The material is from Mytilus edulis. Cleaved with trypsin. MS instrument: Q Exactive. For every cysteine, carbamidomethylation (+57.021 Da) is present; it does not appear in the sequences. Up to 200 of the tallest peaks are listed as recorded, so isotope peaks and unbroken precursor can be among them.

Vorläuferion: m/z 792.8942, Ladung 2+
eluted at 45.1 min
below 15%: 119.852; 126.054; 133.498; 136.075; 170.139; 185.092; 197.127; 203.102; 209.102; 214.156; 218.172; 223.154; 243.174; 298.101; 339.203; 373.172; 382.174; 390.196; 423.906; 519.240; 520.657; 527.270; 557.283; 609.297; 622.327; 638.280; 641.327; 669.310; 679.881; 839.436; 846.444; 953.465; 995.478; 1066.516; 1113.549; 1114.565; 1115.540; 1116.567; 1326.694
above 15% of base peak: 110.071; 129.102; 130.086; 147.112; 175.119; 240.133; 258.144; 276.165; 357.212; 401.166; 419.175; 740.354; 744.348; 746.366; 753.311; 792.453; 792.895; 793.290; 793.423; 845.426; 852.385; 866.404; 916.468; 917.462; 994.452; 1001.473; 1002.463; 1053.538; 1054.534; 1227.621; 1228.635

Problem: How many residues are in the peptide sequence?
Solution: A total of 14 residues.

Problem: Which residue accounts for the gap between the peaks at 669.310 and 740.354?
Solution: The gap is 71.044, which matches alanine (A), residue mass 71.037.

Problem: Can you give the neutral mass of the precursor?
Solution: 1583.774 Da, obtained as 2 × (m/z − 1.00728).

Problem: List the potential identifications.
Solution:
1. TTESLHAVNIENEK, near certain

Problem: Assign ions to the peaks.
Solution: 147.112 (y1) | 390.196 (y3) | 519.240 (y4) | 746.366 (y6) | 845.426 (y7) | 916.468 (y8) | 1053.538 (y9) | 527.270 (y9²⁺) | 203.102 (b2) | 419.175 (b4) | 669.310 (b6) | 740.354 (b7) | 953.465 (b9) | 129.102 (y1-H2O) | 130.086 (y1-NH3) | 258.144 (y2-H2O) | 373.172 (y3-NH3) | 185.092 (b2-H2O) | 401.166 (b4-H2O) | 641.327 (a6) | 792.895 (parent²⁺) | 209.102 (int. HA) | 110.071 (Imm-H) | 1054.534 (y9 13C)

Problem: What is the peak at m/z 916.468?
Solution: m/z 916.468 corresponds to y8, i.e. the last 8 residues (AVNIENEK), charge 1+.